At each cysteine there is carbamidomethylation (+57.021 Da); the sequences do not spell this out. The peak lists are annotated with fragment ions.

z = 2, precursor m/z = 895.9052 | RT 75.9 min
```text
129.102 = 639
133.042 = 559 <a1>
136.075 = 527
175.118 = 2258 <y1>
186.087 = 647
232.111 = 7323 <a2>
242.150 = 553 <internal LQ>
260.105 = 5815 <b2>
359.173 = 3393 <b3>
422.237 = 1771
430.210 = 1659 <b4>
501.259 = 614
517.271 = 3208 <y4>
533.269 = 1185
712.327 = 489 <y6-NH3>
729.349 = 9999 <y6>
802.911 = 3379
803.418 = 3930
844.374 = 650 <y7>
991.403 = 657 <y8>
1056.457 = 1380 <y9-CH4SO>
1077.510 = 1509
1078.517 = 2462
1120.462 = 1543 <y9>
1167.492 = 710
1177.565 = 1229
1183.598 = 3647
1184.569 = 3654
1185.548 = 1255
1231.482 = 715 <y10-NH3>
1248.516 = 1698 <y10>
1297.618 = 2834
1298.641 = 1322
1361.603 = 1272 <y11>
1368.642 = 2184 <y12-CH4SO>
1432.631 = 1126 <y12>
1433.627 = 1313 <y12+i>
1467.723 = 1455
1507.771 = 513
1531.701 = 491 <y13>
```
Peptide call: CVVALQEM(+15.99)DPDNLDR
ID confidence: 0.99
Modified residues: oxidation on M8
Formula: C72H119N21O28S2
Precursor error: -0.9 ppm
Explained intensity: 59%
Backbone bonds with an ion: 10 of 14
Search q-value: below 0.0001
Neutral mass: 1789.796 Da
Stretches of unproven order: C1-V2, P10-D11, N12-D14

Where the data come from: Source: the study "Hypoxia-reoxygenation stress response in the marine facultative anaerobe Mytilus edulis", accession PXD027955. The sample was sourced from Mytilus edulis. Sample details: material: digestive gland mitochondria; extract: phosphoprotein enrichment; treatment: hypoxia-reoxygenation (10 min anoxia, 15 min reoxygenation). The digesting enzyme was trypsin. What were the spectra measured on? Q Exactive.